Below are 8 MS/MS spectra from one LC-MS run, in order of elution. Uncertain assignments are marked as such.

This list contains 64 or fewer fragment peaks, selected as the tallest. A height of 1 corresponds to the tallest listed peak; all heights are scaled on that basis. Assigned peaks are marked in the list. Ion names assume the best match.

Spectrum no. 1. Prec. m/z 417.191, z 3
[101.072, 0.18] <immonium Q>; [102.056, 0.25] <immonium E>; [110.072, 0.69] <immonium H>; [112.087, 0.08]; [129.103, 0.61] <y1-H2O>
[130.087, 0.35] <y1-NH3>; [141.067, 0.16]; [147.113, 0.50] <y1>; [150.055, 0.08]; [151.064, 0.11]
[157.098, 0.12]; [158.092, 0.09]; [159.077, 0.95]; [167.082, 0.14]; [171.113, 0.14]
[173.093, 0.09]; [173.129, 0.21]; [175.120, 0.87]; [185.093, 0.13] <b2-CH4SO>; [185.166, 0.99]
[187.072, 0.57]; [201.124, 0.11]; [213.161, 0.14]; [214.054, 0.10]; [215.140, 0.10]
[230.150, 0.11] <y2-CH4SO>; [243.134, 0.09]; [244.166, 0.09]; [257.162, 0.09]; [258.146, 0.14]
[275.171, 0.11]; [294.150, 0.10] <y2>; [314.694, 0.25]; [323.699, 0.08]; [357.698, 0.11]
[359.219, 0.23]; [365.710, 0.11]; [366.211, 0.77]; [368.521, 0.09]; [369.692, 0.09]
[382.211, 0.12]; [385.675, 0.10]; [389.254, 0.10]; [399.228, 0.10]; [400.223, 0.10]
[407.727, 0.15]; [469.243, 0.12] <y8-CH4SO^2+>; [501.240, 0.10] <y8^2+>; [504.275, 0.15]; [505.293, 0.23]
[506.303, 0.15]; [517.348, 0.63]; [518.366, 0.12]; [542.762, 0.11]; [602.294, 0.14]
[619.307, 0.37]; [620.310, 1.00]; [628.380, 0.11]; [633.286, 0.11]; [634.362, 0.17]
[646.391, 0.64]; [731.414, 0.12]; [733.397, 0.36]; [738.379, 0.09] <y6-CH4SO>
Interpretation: TM[+15.9949]AQHEELM[+15.9949]K, 0.90
Chemical formula: C50H84N14O19S2
Share of listed intensity explained: 21%
Backbone bonds with an ion: 3 of 9
Protein's organism: Homo sapiens

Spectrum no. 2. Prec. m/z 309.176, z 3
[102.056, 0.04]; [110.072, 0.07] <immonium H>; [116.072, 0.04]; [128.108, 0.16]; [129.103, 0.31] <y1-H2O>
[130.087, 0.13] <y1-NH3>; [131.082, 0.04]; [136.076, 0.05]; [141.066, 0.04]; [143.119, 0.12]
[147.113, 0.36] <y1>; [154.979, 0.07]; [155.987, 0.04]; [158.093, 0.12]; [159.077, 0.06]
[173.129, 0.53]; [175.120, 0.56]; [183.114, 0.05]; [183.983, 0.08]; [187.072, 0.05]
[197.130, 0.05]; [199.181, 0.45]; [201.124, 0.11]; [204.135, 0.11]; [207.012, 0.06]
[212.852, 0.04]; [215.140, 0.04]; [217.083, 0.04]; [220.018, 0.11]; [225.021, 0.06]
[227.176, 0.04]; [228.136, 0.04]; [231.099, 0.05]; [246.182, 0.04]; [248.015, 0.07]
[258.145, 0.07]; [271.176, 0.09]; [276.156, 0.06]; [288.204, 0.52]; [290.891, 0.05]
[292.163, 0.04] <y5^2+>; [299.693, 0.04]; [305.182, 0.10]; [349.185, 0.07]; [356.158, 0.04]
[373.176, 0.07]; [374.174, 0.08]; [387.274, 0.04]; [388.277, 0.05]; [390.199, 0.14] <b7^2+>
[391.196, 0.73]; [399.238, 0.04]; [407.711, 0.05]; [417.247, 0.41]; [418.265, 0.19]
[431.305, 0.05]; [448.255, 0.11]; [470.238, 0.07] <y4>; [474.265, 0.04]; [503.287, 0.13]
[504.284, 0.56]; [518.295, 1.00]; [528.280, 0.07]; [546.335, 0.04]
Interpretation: TQLIAHDK, 0.45

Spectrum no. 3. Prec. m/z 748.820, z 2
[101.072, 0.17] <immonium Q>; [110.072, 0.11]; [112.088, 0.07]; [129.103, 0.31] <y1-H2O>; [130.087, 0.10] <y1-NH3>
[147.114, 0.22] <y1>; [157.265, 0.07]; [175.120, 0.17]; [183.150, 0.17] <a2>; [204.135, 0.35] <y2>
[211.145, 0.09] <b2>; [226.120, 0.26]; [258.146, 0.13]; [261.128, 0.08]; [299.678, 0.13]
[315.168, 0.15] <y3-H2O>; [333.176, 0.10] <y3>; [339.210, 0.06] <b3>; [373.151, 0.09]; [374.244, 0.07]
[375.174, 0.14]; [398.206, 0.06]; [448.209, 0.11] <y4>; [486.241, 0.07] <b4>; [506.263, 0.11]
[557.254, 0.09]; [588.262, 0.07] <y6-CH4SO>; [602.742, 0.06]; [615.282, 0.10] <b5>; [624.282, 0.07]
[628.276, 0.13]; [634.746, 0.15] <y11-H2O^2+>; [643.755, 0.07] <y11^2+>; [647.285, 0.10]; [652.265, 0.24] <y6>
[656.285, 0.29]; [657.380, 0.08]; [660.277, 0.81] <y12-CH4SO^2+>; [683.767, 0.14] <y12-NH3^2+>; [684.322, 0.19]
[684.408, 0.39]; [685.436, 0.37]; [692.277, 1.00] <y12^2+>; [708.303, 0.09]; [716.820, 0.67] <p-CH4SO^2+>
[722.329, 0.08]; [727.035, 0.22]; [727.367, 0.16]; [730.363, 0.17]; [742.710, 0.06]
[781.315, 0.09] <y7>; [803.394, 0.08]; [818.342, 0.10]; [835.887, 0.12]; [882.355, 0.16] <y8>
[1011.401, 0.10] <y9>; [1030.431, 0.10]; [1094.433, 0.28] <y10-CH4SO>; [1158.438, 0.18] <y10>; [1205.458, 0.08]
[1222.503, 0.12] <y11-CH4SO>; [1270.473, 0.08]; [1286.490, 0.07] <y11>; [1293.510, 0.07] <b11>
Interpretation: LPQM[+15.9949]ETEGM[+15.9949]DEGK, 0.99
Chemical formula: C59H97N15O26S2
Share of listed intensity explained: 57%
Backbone bonds with an ion: 11 of 12
Protein's organism: Homo sapiens

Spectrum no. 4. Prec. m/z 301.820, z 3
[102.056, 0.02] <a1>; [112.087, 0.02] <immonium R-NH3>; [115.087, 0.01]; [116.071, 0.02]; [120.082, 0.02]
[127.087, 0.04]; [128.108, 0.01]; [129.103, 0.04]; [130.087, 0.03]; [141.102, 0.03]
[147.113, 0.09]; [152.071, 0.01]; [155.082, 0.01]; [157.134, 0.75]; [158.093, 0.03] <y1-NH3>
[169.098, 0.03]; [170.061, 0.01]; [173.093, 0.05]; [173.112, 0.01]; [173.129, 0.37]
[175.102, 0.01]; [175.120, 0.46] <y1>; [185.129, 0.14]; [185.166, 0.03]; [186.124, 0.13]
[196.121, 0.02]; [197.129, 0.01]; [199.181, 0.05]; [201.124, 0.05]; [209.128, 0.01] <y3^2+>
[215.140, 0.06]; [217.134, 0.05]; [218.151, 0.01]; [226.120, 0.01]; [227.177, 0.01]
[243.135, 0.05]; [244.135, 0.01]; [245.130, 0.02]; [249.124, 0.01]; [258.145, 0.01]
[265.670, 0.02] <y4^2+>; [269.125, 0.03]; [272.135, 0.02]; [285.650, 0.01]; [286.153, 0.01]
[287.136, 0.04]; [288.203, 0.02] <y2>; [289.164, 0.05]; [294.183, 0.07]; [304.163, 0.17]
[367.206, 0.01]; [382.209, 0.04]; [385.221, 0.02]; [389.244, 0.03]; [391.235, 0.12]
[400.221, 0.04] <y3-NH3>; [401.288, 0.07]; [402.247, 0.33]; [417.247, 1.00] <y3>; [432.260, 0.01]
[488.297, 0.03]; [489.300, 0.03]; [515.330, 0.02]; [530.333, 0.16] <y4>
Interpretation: EDELELR, 0.80

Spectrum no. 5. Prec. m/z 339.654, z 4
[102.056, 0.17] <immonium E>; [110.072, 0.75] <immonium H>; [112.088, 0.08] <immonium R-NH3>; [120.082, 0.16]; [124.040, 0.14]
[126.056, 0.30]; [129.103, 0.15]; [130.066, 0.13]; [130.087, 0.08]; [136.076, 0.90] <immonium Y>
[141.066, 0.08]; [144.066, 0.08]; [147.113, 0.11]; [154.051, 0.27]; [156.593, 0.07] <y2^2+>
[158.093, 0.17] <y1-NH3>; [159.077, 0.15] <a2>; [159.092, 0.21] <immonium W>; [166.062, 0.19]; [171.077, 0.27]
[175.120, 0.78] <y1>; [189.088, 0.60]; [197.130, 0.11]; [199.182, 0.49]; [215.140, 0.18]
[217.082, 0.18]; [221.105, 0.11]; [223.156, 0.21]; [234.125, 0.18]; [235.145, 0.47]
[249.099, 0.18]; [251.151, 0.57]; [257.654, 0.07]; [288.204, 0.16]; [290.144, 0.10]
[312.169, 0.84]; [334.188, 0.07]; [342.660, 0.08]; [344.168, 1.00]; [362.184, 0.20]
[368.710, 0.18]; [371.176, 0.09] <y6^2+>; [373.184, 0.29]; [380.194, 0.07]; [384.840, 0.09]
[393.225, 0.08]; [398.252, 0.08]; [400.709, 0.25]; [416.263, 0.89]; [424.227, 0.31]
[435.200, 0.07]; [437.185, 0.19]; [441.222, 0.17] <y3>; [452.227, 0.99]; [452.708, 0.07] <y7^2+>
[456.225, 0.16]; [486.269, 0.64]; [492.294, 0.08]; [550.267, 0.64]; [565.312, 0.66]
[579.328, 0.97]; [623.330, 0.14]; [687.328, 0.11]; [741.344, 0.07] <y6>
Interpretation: DAQHYGGWEHR, 0.99
Chemical formula: C59H78N20O18
Share of listed intensity explained: 20%
Backbone bonds with an ion: 5 of 10
Protein's organism: Homo sapiens

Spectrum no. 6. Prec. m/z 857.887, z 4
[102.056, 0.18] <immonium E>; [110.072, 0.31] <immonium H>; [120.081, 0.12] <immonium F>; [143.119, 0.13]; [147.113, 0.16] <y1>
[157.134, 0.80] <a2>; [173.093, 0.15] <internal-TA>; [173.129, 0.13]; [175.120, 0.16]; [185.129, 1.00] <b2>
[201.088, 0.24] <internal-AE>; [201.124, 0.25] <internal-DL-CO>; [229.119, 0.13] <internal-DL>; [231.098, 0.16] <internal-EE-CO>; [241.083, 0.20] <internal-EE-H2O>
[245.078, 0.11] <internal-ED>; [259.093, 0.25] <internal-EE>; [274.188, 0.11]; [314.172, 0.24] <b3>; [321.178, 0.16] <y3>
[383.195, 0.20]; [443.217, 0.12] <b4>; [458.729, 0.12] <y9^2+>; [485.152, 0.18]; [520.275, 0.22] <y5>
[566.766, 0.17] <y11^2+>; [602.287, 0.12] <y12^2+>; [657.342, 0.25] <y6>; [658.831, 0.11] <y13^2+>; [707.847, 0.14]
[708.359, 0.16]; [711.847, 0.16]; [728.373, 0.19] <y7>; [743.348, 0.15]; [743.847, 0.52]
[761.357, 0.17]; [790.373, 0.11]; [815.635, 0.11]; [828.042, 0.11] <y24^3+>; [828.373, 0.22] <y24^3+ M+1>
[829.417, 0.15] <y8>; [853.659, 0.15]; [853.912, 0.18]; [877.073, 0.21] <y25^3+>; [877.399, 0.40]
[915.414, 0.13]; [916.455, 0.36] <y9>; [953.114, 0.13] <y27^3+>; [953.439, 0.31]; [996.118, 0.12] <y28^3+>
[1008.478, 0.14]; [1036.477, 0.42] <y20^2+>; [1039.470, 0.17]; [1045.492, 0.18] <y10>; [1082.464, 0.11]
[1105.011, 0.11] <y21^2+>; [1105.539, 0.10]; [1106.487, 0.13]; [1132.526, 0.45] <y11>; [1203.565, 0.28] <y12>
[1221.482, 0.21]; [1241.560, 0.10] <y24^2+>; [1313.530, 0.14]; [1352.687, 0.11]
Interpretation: LAEEEDLFDSAHPEEGDLDLASESTAHAQSSK, 0.99
Chemical formula: C143H218N38O60
Share of listed intensity explained: 64%
Backbone bonds with an ion: 19 of 31

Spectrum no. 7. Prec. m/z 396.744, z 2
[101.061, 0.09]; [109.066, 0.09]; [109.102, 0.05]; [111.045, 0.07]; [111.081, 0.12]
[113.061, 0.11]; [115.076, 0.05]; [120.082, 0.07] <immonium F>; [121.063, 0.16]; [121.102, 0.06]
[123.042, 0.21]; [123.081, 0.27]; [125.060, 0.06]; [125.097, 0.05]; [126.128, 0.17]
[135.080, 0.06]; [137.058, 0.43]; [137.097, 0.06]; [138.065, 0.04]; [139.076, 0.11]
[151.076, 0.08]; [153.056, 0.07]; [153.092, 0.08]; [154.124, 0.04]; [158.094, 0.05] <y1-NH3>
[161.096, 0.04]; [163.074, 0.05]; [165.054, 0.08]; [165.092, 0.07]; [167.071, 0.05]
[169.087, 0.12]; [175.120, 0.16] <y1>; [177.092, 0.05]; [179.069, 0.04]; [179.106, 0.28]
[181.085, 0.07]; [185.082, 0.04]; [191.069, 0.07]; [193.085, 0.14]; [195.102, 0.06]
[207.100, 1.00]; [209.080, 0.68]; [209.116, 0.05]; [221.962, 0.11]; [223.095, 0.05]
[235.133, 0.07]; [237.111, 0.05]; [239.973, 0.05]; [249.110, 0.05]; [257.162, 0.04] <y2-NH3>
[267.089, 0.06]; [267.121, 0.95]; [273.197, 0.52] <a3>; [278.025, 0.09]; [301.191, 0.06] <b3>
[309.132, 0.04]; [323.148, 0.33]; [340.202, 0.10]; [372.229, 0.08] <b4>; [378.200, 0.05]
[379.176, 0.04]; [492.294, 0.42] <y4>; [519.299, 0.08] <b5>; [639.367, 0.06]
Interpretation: KTAAFVR, 0.90
Chemical formula: C36H61N11O9
Share of listed intensity explained: 16%
Backbone bonds with an ion: 4 of 6
Protein's organism: Homo sapiens

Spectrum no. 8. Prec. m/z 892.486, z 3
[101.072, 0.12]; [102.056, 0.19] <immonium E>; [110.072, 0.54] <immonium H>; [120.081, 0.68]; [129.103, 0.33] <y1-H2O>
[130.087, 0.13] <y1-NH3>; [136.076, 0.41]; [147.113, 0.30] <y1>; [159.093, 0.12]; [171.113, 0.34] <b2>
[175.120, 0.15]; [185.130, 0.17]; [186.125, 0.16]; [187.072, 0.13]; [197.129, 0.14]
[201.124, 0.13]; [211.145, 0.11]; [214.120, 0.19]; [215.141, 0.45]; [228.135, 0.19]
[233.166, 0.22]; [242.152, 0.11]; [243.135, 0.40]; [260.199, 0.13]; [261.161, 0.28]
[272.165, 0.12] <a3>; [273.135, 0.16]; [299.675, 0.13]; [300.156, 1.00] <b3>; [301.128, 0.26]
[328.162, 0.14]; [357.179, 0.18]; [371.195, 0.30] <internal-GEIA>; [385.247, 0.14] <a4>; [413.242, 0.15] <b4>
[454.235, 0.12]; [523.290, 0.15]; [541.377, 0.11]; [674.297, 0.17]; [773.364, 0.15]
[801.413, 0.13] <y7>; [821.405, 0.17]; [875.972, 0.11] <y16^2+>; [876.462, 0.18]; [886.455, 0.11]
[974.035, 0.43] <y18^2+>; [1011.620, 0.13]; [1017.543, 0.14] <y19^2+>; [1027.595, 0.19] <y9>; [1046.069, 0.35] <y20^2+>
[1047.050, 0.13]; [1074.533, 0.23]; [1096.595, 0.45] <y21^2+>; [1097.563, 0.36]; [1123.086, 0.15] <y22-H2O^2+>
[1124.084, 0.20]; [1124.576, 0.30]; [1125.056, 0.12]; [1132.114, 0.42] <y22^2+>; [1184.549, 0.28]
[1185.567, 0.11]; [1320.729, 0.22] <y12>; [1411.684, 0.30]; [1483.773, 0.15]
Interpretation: IGEIATGSPVSTELGHVLIEISSTHK, 0.90
Chemical formula: C117H195N31O40
Share of listed intensity explained: 42%
Backbone bonds with an ion: 12 of 25
Protein's organism: Homo sapiens

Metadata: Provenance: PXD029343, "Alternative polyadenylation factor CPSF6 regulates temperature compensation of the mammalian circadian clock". Species: Homo sapiens. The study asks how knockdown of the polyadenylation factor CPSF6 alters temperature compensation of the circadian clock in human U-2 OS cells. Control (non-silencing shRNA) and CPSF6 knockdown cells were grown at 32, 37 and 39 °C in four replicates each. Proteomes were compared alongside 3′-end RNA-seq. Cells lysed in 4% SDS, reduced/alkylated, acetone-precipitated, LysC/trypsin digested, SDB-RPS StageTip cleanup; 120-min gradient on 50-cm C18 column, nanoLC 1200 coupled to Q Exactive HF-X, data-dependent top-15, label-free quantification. Conditions of this sample: strain: U-2 OS; material: cells. enzyme=trypsin. MS2 fragmentation method: HCD.